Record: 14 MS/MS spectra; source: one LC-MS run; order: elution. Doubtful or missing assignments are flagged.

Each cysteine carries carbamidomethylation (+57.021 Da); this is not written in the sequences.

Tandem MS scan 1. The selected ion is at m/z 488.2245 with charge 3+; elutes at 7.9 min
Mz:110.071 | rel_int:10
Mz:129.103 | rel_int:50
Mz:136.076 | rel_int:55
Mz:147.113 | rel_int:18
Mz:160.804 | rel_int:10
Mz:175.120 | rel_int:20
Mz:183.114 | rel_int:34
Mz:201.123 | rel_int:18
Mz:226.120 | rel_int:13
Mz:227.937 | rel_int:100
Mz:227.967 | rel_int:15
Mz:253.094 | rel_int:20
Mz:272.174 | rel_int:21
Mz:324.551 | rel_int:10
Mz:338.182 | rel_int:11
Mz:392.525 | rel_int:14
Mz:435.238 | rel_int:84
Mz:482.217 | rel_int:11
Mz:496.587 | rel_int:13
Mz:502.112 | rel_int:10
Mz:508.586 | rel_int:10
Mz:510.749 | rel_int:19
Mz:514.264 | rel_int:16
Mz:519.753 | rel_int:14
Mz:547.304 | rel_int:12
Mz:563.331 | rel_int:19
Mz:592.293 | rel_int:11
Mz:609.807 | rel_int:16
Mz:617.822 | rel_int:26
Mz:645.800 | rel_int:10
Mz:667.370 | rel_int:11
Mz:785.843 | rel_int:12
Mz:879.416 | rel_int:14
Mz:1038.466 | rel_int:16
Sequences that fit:
- ATDHGSESDKPYR 95%
Elemental formula: C60H91N19O24
Precursor error: +2.2 ppm
Explained intensity: 36%
Order not shown by the fragments: A1-T2, D3-H4, G5-D9
Assigned peaks:
* 175.12 = y1+
* 338.18 = y2+
* 435.24 = y3+
* 563.33 = y4+
* 1038.47 = y9+
* 519.75 = y9++
* 645.80 = y11++
* 510.75 = y9-H2O++
* 482.22 = parent-H2O+++
* 110.07 = H immonium
* 136.08 = Y immonium

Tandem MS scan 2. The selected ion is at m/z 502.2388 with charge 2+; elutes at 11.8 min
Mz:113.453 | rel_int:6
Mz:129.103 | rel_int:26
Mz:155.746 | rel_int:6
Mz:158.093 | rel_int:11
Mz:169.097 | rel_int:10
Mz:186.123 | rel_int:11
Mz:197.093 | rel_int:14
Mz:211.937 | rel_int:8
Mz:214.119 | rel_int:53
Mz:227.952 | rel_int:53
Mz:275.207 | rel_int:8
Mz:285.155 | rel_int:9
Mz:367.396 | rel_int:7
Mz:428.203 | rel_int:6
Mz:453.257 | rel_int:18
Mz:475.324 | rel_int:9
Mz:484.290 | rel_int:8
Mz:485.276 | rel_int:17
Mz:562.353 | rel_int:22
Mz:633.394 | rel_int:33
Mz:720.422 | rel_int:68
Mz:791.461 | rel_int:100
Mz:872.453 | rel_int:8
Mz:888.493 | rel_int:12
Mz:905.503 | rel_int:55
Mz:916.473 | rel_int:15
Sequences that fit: not identified
Seems to contain ions of: VNASASSLKK (2+, m/z 502.79): b2+ 214.12, y2+ 275.21, b3+ 285.16, y4+ 475.32, y5+ 562.35, y6+ 633.39, y7+ 720.42, y8+ 791.46, y9+ 905.50

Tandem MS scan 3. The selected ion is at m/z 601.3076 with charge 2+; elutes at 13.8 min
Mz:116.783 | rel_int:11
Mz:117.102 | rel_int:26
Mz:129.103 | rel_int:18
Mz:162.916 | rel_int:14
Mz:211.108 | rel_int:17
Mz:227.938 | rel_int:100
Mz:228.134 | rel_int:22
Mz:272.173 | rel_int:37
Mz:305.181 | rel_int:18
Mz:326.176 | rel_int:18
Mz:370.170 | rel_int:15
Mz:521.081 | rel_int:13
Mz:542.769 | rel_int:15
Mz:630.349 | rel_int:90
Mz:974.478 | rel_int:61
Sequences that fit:
- VQNTEPVESAK 90%
Elemental formula: C50H84N14O20
Precursor error: +1.7 ppm
Explained intensity: 51%
Order not shown by the fragments: V1-Q2, N3-E5, P6-E8, S9-K11
Assigned peaks:
* 305.18 = y3+
* 630.35 = y6+
* 974.48 = y9+
* 228.13 = b2+
* 129.10 = y1-H2O+
* 542.77 = y10-H2O++
* 211.11 = b2-NH3+

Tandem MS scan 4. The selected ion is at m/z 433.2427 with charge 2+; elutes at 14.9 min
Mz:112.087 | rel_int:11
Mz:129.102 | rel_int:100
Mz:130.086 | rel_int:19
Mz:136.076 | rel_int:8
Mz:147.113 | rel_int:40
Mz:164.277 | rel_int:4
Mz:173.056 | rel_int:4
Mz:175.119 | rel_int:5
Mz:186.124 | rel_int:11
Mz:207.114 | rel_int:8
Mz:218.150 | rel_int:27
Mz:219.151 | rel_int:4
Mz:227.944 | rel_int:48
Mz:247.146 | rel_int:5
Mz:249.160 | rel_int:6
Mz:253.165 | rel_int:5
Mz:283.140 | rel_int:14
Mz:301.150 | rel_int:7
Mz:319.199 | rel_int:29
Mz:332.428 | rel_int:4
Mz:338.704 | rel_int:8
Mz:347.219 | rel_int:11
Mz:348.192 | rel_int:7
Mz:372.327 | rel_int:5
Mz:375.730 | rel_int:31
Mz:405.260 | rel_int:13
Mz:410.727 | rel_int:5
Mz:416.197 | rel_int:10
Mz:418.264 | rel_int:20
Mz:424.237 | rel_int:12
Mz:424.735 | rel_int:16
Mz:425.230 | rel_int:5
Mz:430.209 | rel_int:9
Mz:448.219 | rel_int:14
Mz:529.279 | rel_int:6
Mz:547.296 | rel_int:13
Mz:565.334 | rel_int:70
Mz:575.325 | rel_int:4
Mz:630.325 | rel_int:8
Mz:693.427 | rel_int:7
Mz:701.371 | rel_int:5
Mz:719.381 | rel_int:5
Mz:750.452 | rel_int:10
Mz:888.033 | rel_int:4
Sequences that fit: unassigned

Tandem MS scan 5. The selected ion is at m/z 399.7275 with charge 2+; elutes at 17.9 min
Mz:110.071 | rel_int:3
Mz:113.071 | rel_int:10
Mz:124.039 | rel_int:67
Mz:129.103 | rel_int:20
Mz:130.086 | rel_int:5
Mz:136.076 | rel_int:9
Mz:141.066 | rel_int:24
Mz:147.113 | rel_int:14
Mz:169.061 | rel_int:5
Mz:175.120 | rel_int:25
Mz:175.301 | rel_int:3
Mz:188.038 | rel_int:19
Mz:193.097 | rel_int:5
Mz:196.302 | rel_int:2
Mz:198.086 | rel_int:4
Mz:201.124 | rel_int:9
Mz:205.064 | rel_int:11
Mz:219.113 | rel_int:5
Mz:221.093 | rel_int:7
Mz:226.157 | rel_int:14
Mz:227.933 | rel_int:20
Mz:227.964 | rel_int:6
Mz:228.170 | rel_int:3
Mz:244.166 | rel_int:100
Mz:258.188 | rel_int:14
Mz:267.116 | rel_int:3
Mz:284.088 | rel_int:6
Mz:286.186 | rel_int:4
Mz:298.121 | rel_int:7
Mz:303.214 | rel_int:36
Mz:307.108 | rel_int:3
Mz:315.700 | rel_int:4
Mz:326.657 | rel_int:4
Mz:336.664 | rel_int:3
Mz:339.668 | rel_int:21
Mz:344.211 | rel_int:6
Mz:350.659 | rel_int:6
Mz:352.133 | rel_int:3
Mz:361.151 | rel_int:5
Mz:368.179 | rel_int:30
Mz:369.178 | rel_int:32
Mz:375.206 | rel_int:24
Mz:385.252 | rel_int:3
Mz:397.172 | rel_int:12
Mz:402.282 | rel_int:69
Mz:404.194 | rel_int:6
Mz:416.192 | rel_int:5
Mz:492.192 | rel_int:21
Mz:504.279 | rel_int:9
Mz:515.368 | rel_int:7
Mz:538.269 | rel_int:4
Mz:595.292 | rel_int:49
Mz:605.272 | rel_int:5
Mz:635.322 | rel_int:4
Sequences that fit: no reliable match

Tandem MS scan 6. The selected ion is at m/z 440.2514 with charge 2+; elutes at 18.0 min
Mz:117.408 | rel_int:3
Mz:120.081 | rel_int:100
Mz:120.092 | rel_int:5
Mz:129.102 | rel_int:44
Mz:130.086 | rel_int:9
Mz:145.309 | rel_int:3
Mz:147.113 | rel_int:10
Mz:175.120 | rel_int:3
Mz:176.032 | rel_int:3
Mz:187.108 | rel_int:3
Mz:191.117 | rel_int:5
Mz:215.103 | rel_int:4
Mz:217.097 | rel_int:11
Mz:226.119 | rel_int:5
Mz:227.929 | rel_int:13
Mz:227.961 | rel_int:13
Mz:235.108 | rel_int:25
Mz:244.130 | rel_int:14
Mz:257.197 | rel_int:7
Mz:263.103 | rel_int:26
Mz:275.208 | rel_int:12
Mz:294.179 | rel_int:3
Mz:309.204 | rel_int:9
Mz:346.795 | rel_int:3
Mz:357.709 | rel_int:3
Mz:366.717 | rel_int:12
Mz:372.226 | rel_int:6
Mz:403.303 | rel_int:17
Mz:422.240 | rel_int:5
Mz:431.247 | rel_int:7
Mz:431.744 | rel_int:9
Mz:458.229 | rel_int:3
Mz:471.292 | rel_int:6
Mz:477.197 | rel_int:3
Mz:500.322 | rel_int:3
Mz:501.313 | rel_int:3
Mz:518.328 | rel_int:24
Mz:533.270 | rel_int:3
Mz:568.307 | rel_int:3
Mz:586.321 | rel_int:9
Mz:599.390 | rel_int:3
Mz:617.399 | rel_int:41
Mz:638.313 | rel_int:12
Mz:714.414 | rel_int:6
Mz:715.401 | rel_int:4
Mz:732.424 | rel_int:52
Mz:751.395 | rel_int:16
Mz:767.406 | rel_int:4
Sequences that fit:
- KLSEAGFK 80%
- none of these 20%
Assigned peaks:
* 147.11 = y1+
* 294.18 = y2+
* 422.24 = y4+
* 638.31 = y6+
* 751.40 = y7+
* 586.32 = b6+
* 129.10 = y1-H2O+
* 130.09 = y1-NH3+
* 533.27 = y5-H2O+
* 568.31 = b6-H2O+
* 431.25 = parent-H2O++
* 431.74 = parent-NH3++
* 120.08 = F immonium

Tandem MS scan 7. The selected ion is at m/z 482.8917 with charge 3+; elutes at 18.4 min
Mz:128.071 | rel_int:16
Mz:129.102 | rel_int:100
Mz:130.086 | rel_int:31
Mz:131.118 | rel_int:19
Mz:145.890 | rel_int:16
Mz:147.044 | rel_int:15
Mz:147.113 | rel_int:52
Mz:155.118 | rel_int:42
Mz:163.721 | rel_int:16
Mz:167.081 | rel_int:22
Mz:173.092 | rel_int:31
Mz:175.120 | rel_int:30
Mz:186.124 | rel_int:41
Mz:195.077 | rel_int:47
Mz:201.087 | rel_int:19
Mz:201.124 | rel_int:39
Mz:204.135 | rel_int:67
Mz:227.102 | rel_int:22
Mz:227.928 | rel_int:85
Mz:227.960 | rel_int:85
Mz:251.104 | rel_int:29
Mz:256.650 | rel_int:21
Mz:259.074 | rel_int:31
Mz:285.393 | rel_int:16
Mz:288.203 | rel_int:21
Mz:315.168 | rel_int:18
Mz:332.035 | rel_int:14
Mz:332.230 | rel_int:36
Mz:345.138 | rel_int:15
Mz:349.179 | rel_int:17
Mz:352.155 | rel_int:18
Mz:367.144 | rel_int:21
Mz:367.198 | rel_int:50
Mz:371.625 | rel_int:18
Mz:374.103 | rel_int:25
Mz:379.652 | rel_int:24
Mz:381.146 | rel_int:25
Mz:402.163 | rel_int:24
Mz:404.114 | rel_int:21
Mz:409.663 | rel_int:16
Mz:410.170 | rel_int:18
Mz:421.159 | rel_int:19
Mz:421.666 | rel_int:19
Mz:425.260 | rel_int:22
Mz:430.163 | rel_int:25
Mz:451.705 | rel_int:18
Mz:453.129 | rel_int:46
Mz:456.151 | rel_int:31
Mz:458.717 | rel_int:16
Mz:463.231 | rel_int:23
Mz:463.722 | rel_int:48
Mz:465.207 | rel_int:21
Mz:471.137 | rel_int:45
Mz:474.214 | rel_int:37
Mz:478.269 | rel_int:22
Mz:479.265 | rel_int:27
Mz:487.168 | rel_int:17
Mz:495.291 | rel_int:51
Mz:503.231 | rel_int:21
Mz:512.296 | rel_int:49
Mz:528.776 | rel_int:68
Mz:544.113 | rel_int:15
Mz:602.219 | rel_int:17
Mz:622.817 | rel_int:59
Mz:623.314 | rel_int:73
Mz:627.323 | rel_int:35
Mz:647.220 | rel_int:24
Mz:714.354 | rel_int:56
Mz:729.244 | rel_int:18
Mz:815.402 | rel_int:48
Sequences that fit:
- QM(+15.99)DLQTSDSHLR 95%
Elemental formula: C57H95N19O23S
Precursor error: -2.5 ppm
Explained intensity: 21%
Order not shown by the fragments: Q1-D3, L4-Q5
Assigned peaks:
* 175.12 = y1+
* 288.20 = y2+
* 425.26 = y3+
* 512.30 = y4+
* 256.65 = y4++
* 627.32 = y5+
* 714.35 = y6+
* 815.40 = y7+
* 528.78 = y9++
* 463.23 = y8-H2O++
* 463.72 = y8-NH3++
* 259.07 = b2-NH3+
* 374.10 = b3-NH3+

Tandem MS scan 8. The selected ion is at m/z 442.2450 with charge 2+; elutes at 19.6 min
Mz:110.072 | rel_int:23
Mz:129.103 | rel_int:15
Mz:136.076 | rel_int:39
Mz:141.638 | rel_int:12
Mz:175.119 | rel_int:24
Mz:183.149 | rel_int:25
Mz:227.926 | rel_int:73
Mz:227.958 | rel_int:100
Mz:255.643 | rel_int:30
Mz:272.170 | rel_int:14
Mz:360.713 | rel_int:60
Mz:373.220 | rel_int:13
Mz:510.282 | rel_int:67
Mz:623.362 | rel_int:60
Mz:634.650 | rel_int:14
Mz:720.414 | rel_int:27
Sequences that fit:
- YPIHTPR 98%
Elemental formula: C41H62N12O10
Precursor error: +4.8 ppm
Explained intensity: 60%
Order not shown by the fragments: none
Assigned peaks:
* 175.12 = y1+
* 272.17 = y2+
* 373.22 = y3+
* 510.28 = y4+
* 255.64 = y4++
* 623.36 = y5+
* 720.41 = y6+
* 360.71 = y6++
* 110.07 = H immonium
* 136.08 = Y immonium

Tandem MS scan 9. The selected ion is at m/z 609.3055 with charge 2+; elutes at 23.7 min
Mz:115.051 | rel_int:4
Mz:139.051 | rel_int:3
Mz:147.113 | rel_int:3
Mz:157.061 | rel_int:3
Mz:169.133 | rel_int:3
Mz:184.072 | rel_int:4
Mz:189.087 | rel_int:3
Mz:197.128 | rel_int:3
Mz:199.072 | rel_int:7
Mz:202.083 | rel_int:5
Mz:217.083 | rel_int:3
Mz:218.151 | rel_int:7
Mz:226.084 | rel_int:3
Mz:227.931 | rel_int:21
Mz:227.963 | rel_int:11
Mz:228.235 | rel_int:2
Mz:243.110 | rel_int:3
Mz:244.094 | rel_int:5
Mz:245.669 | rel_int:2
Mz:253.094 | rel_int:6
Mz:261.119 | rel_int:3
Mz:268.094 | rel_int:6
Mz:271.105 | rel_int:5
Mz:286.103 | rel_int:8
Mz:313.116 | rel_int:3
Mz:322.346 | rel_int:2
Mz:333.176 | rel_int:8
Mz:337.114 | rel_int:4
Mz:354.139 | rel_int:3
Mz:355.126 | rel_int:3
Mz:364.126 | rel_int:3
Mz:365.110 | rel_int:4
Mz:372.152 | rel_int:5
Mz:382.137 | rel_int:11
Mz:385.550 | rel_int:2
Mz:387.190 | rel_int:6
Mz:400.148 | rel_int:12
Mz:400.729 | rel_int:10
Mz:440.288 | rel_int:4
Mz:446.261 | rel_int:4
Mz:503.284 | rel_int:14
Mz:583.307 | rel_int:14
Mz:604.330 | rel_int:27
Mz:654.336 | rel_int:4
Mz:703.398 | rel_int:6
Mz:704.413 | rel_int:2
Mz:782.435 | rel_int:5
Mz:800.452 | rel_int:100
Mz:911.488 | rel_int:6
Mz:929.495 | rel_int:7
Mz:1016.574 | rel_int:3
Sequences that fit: none found

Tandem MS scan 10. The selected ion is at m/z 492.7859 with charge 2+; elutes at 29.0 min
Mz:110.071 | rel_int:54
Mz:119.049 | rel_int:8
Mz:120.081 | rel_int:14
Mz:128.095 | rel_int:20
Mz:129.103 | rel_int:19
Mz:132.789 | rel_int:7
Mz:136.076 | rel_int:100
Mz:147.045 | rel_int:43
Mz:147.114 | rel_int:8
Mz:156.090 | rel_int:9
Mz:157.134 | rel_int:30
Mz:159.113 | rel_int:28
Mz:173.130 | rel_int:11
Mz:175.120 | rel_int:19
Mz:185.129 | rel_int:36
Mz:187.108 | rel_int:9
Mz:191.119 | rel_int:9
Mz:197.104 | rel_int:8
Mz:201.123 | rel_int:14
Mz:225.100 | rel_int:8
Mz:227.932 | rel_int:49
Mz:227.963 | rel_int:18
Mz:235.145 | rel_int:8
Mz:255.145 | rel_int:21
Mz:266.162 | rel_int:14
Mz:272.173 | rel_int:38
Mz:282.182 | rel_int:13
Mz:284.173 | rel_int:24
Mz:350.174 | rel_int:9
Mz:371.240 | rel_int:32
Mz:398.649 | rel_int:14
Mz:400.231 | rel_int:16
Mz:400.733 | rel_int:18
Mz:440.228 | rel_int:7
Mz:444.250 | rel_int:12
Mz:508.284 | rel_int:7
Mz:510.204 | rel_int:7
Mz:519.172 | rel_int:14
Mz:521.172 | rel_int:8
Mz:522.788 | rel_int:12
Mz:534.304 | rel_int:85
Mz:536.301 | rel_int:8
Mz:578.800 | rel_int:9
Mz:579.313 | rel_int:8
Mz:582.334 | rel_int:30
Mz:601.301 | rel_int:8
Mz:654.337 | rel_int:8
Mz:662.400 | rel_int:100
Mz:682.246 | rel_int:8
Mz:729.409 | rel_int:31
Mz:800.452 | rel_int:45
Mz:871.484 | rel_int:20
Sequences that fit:
- LAAFGQLHK 95%
Elemental formula: C46H73N13O11
Precursor error: +2.0 ppm
Explained intensity: 30%
Order not shown by the fragments: G5-L7
Assigned peaks:
* 147.11 = y1+
* 284.17 = y2+
* 582.33 = y5+
* 729.41 = y6+
* 800.45 = y7+
* 400.73 = y7++
* 871.48 = y8+
* 185.13 = b2+
* 129.10 = y1-H2O+
* 266.16 = y2-H2O+
* 508.28 = y4-NH3+
* 157.13 = a2+
* 110.07 = H immonium
* 120.08 = F immonium

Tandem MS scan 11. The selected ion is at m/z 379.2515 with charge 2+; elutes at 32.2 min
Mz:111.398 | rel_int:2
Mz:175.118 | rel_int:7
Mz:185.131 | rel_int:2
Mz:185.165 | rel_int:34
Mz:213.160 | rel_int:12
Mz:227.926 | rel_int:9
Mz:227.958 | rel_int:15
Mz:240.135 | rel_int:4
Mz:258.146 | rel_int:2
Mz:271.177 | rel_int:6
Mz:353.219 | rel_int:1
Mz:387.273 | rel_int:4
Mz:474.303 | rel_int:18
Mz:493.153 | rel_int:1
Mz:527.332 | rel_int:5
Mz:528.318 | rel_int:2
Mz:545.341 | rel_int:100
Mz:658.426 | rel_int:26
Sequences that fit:
- VLASVLR 80%
- VIASVIR 10%
- VIASVLR 10%
Leucine and isoleucine cannot be told apart here.
Assigned peaks, taking the likeliest candidate:
* 175.12 = y1+
* 387.27 = y3+
* 474.30 = y4+
* 545.34 = y5+
* 658.43 = y6+
* 213.16 = b2+
* 271.18 = y2-NH3+
* 527.33 = y5-H2O+
* 528.32 = y5-NH3+
* 353.22 = b4-H2O+
* 185.17 = a2+
* 240.14 = internal-ASV-H2O
* 258.15 = internal-ASV

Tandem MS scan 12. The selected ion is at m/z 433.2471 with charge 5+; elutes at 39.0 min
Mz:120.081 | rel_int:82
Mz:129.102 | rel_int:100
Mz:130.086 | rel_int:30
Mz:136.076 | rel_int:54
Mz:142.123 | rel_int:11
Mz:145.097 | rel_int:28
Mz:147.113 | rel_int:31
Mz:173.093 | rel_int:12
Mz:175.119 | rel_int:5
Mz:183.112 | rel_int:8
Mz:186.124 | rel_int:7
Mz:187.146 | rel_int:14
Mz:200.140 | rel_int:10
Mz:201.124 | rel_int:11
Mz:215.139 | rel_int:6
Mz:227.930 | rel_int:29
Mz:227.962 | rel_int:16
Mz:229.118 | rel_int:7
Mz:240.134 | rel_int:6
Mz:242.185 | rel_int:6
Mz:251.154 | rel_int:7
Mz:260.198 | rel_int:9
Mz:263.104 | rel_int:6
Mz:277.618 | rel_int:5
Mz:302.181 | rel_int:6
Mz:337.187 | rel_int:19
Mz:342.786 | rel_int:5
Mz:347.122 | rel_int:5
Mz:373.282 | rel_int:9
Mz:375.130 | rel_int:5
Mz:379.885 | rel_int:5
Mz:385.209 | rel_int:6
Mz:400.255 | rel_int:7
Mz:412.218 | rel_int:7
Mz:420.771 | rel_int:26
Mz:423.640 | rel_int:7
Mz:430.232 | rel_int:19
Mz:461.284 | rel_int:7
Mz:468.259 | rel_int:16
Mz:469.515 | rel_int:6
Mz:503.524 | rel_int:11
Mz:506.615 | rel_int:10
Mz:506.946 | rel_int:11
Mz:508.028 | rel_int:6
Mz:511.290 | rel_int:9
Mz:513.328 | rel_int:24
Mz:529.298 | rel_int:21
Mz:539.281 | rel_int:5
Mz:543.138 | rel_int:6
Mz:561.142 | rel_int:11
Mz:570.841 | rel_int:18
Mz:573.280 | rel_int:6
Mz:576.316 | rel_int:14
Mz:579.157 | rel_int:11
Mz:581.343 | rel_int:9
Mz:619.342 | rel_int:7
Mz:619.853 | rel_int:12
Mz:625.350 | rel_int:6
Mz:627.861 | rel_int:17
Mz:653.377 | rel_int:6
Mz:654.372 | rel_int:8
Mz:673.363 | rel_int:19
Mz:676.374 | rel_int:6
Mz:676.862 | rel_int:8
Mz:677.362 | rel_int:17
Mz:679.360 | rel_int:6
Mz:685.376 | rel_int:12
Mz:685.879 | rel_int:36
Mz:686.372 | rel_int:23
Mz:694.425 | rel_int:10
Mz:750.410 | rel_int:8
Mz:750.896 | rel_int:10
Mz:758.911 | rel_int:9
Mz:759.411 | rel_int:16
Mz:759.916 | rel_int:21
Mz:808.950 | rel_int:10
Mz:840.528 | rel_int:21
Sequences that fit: none found

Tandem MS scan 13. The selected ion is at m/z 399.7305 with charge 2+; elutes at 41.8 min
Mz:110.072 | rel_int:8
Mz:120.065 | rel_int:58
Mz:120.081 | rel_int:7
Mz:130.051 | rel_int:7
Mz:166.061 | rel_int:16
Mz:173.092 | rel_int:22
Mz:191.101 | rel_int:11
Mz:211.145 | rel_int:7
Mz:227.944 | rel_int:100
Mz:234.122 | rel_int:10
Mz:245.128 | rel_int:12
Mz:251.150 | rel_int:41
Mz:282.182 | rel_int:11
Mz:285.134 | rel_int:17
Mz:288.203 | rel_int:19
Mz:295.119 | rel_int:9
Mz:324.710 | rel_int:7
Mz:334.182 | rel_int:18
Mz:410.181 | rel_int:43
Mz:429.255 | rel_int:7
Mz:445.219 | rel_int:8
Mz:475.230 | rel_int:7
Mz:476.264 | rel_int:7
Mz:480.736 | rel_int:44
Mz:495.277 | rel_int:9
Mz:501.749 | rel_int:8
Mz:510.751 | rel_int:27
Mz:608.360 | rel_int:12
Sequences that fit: unidentified

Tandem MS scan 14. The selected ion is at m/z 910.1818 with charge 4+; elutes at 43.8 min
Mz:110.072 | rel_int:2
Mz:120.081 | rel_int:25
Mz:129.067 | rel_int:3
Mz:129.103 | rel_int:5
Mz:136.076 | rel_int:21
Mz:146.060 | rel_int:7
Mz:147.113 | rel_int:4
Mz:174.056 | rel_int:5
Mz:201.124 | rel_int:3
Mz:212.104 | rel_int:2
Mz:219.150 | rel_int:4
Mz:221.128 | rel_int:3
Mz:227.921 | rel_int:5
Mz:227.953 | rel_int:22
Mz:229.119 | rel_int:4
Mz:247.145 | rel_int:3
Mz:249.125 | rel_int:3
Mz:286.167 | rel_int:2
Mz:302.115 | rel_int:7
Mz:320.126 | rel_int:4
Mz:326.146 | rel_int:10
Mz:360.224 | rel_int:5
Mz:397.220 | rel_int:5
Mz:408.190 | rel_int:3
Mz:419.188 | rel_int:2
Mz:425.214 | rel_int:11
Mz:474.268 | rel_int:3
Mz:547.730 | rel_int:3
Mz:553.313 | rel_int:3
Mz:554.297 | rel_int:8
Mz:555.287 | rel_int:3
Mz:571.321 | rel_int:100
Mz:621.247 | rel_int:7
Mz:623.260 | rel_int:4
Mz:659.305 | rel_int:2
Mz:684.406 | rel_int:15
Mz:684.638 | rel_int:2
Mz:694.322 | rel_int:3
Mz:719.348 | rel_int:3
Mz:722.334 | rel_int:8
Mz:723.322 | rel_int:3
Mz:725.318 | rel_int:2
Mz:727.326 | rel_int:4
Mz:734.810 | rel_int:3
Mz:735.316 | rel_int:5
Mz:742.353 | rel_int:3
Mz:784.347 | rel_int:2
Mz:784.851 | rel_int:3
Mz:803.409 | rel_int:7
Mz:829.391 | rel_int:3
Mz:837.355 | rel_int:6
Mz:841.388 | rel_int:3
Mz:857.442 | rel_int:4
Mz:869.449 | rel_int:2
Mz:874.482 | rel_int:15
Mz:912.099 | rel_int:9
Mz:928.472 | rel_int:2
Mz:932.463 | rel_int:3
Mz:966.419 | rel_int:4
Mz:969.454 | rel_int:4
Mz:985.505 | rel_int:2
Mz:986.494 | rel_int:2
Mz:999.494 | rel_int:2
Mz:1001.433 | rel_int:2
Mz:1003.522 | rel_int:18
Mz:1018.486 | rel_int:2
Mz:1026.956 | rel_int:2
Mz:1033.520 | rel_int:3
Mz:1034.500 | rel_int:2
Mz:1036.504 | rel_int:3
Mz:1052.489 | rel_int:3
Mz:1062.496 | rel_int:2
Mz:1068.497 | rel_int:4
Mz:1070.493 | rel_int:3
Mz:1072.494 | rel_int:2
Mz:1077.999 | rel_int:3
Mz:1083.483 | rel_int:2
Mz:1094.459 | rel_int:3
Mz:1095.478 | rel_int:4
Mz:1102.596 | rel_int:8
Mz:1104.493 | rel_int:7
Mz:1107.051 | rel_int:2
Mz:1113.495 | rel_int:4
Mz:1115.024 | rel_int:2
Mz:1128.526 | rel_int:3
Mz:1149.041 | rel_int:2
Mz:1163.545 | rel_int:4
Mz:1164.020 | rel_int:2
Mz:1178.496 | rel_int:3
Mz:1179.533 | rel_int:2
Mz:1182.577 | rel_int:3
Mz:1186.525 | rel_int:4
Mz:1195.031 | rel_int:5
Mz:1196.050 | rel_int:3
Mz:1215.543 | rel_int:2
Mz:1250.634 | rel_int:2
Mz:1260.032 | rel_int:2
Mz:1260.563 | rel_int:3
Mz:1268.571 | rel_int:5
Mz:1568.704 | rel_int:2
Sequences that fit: no reliable match

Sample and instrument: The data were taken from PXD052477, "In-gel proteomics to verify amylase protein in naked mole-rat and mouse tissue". The study's record names Mus musculus and Heterocephalus glaber. The study asks how naked mole-rat hearts handle glycogen under anoxia and whether amylase protein is present in naked mole-rat and mouse organs. Heart, liver and brain homogenates from both species were separated by SDS-PAGE, and bands in the expected amylase size ranges were excised and analysed by proteomics to verify amylase. Digestion: trypsin. Acquisition details: instrument Orbitrap Exploris 480, fragmentation HCD.